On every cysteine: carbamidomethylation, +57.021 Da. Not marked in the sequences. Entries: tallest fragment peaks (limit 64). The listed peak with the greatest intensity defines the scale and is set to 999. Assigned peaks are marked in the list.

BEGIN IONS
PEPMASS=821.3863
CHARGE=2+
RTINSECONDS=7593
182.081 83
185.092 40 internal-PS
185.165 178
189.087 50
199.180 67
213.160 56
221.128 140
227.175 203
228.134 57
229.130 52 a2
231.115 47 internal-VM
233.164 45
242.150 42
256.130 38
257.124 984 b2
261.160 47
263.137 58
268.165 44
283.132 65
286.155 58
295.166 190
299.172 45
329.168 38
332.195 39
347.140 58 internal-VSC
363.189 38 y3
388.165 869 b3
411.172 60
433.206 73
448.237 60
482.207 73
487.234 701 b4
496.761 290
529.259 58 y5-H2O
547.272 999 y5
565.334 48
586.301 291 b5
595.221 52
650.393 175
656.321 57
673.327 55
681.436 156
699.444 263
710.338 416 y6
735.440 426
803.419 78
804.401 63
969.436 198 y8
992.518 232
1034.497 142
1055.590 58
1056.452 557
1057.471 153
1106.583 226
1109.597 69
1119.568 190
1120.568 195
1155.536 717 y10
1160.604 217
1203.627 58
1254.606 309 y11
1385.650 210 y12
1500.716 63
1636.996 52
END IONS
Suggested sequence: (+43.01)-NVMVVSCVYPSSEK, 0.99
Theoretical neutral mass: 1640.7538 Da
Intensity explained: 51%
Backbone bonds with an ion: 8 of 13

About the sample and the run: organism=Homo sapiens. Recorded for this sample: run type: fraction series; material: cell lysate tryptic digest; method: 2D SCX-RP UHPLC-MS/MS, long gradients; fraction: SCX flow-through. Protein cleavage by trypsin. Acquired with HCD fragmentation.